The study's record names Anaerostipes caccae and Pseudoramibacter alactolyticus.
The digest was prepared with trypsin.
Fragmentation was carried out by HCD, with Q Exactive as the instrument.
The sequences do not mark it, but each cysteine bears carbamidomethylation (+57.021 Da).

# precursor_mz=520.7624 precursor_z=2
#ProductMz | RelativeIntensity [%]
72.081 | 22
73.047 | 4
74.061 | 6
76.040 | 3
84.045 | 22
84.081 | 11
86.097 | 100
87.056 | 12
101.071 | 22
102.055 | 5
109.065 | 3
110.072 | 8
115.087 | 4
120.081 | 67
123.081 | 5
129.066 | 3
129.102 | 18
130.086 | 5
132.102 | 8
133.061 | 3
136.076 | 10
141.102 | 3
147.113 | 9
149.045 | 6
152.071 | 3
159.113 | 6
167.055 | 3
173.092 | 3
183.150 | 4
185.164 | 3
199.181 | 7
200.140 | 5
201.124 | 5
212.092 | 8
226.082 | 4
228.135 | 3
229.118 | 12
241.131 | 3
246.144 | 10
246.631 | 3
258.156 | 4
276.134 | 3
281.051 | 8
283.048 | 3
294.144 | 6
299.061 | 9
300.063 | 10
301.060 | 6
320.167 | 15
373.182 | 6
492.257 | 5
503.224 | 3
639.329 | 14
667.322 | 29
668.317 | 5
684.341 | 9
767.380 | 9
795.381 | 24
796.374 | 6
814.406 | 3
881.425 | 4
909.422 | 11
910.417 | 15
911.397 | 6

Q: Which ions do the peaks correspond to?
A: 132.102 y1 +L; 246.144 y2 +N; 258.156 b2 +TR; 373.182 b3 +D; 667.322 b5 +FF; 795.381 b6 +Q; 909.422 b7 +N; 228.135 y2-H2O; 229.118 y2-NH3; 241.131 b2-NH3; 503.224 b4-NH3; 74.061 a1; 639.329 a5; 767.380 a6; 881.425 a7; 276.134 internal-FQ; 84.045 imm Q-NH3; 86.097 imm L/I; 87.056 imm N; 101.071 imm Q; 120.081 imm F

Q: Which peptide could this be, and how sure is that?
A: TRDFFQNL
Estimated confidence: 99%
Competing matches: none found